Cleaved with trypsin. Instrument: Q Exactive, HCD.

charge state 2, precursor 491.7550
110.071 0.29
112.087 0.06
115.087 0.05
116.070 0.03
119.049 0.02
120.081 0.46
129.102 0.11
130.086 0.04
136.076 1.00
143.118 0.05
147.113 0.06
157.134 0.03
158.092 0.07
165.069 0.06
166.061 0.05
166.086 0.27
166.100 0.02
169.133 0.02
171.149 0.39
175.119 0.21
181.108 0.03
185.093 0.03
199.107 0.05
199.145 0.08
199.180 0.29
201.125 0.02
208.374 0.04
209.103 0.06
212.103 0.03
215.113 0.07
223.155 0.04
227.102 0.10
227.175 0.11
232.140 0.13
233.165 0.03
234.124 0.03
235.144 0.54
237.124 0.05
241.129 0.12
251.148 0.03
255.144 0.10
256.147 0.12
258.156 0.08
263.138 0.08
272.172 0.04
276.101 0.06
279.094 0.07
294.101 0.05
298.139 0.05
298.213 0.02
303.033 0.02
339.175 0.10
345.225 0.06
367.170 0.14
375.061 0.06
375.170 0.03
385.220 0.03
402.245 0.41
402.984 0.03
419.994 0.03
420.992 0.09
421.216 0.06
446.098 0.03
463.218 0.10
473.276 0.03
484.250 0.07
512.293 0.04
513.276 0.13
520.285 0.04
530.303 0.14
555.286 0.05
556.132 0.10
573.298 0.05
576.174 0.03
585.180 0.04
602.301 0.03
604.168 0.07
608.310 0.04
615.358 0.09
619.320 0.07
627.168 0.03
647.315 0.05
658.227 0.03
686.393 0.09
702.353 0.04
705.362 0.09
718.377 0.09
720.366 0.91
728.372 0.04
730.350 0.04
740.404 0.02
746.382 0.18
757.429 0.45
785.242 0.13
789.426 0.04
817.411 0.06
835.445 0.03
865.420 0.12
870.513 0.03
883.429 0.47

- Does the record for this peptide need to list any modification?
  None to report.

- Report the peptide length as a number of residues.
  Its length is 8 residues.

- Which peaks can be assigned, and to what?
  166.09 y1, 237.12 y2, 463.22 y4, 619.32 y5, 720.37 y6, 883.43 y7, 263.14 b2, 520.29 b4, 746.38 b6, 817.41 b7, 702.35 y6-H2O, 865.42 y7-H2O, 728.37 b6-H2O, 235.14 a2, 789.43 a7, 199.11 PE-CO internal, 227.10 PE internal, 258.16 TR internal, 298.14 PEA internal, 421.22 YTR internal, 484.25 TRPE internal, 112.09 imm. R-NH3, 120.08 imm. F, 136.08 imm. Y

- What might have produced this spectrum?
  VYTRPEAF
Estimated confidence: firm, 99%

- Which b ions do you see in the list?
  b2, b4, b6 and b7.